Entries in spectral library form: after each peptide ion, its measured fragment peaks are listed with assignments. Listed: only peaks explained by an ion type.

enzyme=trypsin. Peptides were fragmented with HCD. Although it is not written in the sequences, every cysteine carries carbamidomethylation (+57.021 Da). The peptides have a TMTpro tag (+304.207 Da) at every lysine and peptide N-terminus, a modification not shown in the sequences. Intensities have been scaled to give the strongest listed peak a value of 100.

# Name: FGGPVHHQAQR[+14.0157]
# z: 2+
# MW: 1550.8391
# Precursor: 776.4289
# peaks
110.071 → 83 [immonium H]; 172.108 → 13 [y1-NH3]; 189.135 → 88 [y1]; 305.215 → 57 [tag ion]; 317.193 → 12 [y2]; 337.162 → 13 [int(HQA)]
388.230 → 25 [y3]; 403.184 → 12 [int(HHQ)]; 424.288 → 54 [a1]; 450.256 → 24 [b6^2]; 452.283 → 89 [b1]; 465.221 → 20 [int(HQAQ)]
474.221 → 11 [int(HHQA)]; 509.305 → 39 [b2]; 516.290 → 39 [y4]; 518.786 → 30 [b7^2]; 566.326 → 58 [b3]; 582.815 → 59 [b8^2]
618.335 → 29 [b9^2]; 653.348 → 68 [y5]; 682.364 → 26 [b10^2]; 734.452 → 53 [a5]; 762.447 → 100 [b5]; 790.407 → 58 [y6]
871.511 → 39 [a6]; 899.507 → 85 [b6]; 986.531 → 39 [y8]; 1026.523 → 23 [y9-NH3]; 1036.568 → 23 [b7]; 1043.551 → 33 [y9]
1100.572 → 92 [y10]; 1164.626 → 14 [b8]; 1235.672 → 10 [b9]
END
Certainty: 0.90

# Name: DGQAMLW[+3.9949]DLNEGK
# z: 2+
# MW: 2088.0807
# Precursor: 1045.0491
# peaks
186.088 → 4 [int(GQ)]; 304.166 → 4 [int(LW[+3.9949])]; 305.215 → 48 [tag ion]; 420.242 → 87 [b1]; 451.320 → 55 [y1]; 477.264 → 12 [b2]
508.342 → 82 [y2]; 577.328 → 20 [a3]; 605.322 → 65 [b3]; 619.376 → 10 [y3-H2O]; 637.384 → 43 [y3]; 648.363 → 18 [a4]
658.350 → 4 [b4-H2O]; 676.359 → 82 [b4]; 734.404 → 9 [y4-NH3]; 751.427 → 47 [y4]; 779.403 → 22 [a5]; 807.399 → 100 [b5]
847.487 → 5 [y5-NH3]; 864.511 → 62 [y5]; 892.490 → 9 [a6]; 920.484 → 55 [b6]; 979.537 → 34 [y6]; 1036.046 → 11 [parent-H2O^2]
1110.558 → 29 [b7]; 1151.602 → 4 [y7-H2O]; 1152.592 → 17 [y7-NH3]; 1169.614 → 35 [y7]; 1207.579 → 3 [b8-H2O]; 1225.585 → 73 [b8]
1282.698 → 28 [y8]; 1338.677 → 18 [b9]; 1413.738 → 20 [y9]; 1452.710 → 8 [b10]; 1484.770 → 13 [y10]; 1581.754 → 15 [b11]
1669.862 → 15 [y12]
END
Certainty: 0.90

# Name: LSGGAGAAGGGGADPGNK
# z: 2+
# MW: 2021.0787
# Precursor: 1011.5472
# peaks
305.215 → 13 [tag ion]; 390.304 → 7 [a1]; 418.299 → 19 [b1]; 451.320 → 13 [y1]; 505.331 → 9 [b2]; 548.337 → 1 [y2-NH3]
562.353 → 3 [b3]; 565.363 → 5 [y2]; 619.374 → 6 [b4]; 622.385 → 3 [y3]; 662.416 → 3 [a5]; 690.411 → 9 [b5]
701.428 → 3 [y4-H2O]; 702.412 → 3 [y4-NH3]; 719.438 → 100 [y4]; 747.433 → 8 [b6]; 790.475 → 3 [a7]; 818.470 → 15 [b7]
834.465 → 5 [y5]; 889.507 → 10 [b8]; 905.502 → 1 [y6]; 946.528 → 5 [b9]; 962.524 → 2 [y7]; 1002.541 → 2 [parent-H2O^2]
1003.549 → 4 [b10]; 1019.545 → 2 [y8]; 1060.573 → 3 [b11]; 1076.567 → 3 [y9]; 1117.594 → 3 [b12]; 1133.589 → 5 [y10]
1160.638 → 2 [a13]; 1188.630 → 3 [b13]; 1204.624 → 3 [y11]; 1285.649 → 3 [b14-H2O]; 1303.658 → 33 [b14]; 1332.687 → 2 [y13]
1517.762 → 1 [y16]; 1571.774 → 2 [b17]; 1604.798 → 3 [y17]
END
Certainty: 0.99

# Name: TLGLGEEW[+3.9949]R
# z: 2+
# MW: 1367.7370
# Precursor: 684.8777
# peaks
102.055 → 13 [immonium E]; 112.087 → 12 [immonium R-NH3]; 158.093 → 16 [y1-NH3]; 175.119 → 73 [y1]; 305.215 → 47 [tag ion]; 316.114 → 7 [int(GEE)]
348.167 → 65 [y2-NH3]; 365.193 → 100 [y2]; 378.268 → 9 [a1]; 406.262 → 39 [b1]; 491.354 → 4 [a2]; 494.236 → 40 [y3]
501.337 → 4 [b2-H2O]; 519.347 → 19 [b2]; 576.368 → 41 [b3]; 661.458 → 12 [a4]; 663.273 → 7 [y5-NH3]; 675.873 → 9 [parent-H2O^2]
680.300 → 14 [y5]; 689.452 → 30 [b4]; 746.474 → 23 [b5]; 793.383 → 9 [y6]; 833.380 → 11 [y7-NH3]; 847.520 → 9 [a6]
850.405 → 27 [y7]; 875.517 → 27 [b6]; 963.490 → 29 [y8]; 976.565 → 7 [a7]; 1004.561 → 18 [b7]
END
Certainty: 0.90

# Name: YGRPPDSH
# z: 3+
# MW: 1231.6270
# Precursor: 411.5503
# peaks
110.072 → 100 [immonium H]; 112.087 → 7 [immonium R-NH3]; 136.076 → 13 [immonium Y]; 156.077 → 62 [y1]; 213.087 → 2 [int(PD)]; 214.130 → 2 [int(GR)]
225.098 → 16 [y2-H2O]; 243.109 → 21 [y2]; 276.625 → 1 [y5^2]; 300.119 → 2 [int(PDS)]; 305.215 → 10 [tag ion]; 310.140 → 8 [int(PPD)]
341.204 → 6 [b3^2]; 358.136 → 2 [y3]; 389.731 → 1 [b4^2]; 397.172 → 4 [int(PPDS)]; 437.179 → 2 [y4-H2O]; 440.284 → 3 [a1]
455.189 → 8 [y4]; 468.278 → 7 [b1]; 495.771 → 25 [b6^2]; 530.282 → 2 [b7-H2O^2]; 534.231 → 3 [y5-H2O]; 539.289 → 4 [b7^2]
552.241 → 13 [y5]; 664.375 → 7 [b3-NH3]; 747.353 → 2 [y7-H2O]; 761.431 → 1 [b4-NH3]; 765.365 → 11 [y7]
END
Certainty: 0.99